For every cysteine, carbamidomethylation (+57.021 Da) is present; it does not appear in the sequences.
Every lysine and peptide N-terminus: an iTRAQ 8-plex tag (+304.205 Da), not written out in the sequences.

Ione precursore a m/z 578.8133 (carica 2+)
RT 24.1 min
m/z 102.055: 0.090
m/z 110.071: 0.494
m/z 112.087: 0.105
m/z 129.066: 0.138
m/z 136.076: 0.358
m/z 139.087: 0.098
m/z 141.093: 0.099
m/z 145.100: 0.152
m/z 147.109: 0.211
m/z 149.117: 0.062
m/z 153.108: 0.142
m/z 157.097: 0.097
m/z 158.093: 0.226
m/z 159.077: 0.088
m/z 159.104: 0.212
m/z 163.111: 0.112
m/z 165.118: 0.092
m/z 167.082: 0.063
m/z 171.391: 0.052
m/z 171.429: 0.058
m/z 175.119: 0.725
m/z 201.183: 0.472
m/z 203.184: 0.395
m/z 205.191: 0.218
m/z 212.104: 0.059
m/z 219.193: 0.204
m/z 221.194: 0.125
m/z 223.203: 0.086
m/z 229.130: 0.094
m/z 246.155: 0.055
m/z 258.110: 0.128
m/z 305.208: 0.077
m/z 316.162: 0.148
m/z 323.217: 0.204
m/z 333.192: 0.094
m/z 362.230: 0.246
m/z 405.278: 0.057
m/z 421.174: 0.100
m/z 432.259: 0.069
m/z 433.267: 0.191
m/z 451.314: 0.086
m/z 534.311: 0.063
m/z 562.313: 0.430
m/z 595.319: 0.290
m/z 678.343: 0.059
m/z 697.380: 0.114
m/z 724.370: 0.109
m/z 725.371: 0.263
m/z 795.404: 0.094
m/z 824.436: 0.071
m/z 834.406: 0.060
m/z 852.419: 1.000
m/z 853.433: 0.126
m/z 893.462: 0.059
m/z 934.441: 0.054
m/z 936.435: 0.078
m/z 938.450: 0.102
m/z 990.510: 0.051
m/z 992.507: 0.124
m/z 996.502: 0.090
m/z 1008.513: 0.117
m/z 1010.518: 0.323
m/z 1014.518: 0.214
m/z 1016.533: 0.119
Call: GAEYVSAR
Est. probability: 99%
Mods: only the fixed ones; Explained intensity: 37%; Neutral mass: 1155.612 Da; Residues whose order the peaks leave open: none
Explained peaks:
  102.055 imm. E
  112.087 imm. R-NH3
  136.076 imm. Y
  158.093 y1-NH3
  175.119 y1
  229.130 y2-NH3
  246.155 y2
  316.162 y3-NH3
  333.192 y3
  362.230 b1
  405.278 a2
  432.259 y4
  433.267 b2
  534.311 a3
  562.313 b3
  595.319 y5
  697.380 a4
  724.370 y6
  725.371 b4
  795.404 y7
  824.436 b5
  893.462 b6-H2O

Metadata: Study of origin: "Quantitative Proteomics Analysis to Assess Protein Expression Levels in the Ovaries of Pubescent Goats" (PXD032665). Source species: Capra hircus. Experimental condition: strain: Anhui white goat; material: ovary; itraq mix: prepubertal and pubertal ovaries. Peptides were produced with trypsin as the protease. For these measurements the instrument was Q Exactive HF.